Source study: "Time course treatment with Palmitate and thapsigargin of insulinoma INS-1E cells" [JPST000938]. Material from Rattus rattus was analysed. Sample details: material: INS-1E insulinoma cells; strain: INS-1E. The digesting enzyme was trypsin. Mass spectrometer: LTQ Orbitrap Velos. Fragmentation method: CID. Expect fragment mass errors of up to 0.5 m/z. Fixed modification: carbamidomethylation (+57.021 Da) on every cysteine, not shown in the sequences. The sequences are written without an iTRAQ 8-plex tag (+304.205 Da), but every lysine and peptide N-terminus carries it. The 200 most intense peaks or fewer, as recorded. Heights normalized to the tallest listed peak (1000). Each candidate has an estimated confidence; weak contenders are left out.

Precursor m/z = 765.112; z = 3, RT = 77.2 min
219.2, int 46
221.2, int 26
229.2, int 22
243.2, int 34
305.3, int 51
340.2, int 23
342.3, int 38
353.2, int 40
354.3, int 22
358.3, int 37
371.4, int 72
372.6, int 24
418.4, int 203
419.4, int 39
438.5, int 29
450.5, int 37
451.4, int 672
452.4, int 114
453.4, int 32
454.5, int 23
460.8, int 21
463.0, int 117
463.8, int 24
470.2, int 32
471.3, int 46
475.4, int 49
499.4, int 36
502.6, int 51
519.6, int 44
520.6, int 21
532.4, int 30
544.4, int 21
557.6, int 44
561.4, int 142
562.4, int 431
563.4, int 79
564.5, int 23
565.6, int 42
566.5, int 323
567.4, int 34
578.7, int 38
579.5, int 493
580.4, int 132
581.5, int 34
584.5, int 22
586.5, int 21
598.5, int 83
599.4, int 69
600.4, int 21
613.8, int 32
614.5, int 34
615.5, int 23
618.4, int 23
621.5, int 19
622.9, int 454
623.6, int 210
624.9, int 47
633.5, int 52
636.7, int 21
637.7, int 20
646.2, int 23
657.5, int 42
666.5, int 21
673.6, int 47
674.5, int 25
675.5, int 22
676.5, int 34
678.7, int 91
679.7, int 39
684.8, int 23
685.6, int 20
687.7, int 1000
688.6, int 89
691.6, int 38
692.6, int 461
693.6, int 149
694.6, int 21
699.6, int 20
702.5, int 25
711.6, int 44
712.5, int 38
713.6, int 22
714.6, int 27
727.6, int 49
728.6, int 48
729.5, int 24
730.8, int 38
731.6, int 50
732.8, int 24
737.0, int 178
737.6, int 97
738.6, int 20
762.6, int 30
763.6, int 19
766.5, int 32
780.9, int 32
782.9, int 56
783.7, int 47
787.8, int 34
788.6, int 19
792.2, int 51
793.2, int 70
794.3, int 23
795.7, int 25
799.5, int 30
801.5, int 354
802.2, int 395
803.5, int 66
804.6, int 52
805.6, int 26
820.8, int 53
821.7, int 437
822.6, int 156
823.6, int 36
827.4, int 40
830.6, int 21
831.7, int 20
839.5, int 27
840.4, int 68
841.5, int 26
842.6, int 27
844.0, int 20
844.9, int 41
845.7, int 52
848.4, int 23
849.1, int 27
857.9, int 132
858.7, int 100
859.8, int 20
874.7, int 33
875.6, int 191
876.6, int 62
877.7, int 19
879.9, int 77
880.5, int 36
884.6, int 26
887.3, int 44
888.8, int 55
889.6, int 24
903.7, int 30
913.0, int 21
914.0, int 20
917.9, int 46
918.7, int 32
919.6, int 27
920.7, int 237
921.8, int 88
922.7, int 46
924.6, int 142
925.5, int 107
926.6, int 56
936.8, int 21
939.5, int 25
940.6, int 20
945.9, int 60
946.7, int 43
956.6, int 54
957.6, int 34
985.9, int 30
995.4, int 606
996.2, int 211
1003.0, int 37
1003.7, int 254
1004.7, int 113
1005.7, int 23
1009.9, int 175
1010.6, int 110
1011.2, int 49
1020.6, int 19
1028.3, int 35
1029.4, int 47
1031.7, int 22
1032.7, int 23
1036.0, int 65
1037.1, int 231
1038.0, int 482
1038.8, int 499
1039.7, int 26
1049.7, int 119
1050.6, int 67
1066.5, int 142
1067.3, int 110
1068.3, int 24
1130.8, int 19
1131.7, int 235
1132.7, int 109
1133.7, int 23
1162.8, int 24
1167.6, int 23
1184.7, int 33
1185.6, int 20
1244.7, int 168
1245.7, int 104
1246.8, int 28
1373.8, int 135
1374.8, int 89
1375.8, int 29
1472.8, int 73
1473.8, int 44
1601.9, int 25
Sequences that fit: {"LGGTELQQLEVELQK": 0.99}
PTMs: only the fixed ones | Chemical formula: C87[13C]14H173N25[15N]2O32 | Calculated monoisotopic mass: 2292.3150 Da | Backbone bonds with an ion: 14 of 14
Matched peaks:
418.4: b(1)
419.4: b(1) iso1
451.4: y(1)
452.4: y(1) iso1
475.4: b(2)
532.4: b(3)
561.4: y(2)-H2O
562.4: y(2)-NH3
563.4: y(2)-NH3 iso1
566.5: b(8)^2
579.5: y(2)
580.4: y(2) iso1
622.9: b(9)^2
633.5: b(4)
678.7: b(10)-H2O^2
687.7: b(10)^2
692.6: y(3)
693.6: y(3) iso1
737.0: b(11)^2
762.6: b(5)
763.6: b(5) iso1
801.5: b(12)^2
821.7: y(4)
822.6: y(4) iso1
857.9: b(13)^2
875.6: b(6)
876.6: b(6) iso1
920.7: y(5)
921.8: y(5) iso1
1003.7: b(7)
1004.7: b(7) iso1
1049.7: y(6)
1050.6: y(6) iso1
1131.7: b(8)
1132.7: b(8) iso1
1162.8: y(7)
1244.7: b(9)
1245.7: b(9) iso1
1373.8: b(10)
1374.8: b(10) iso1
1601.9: b(12)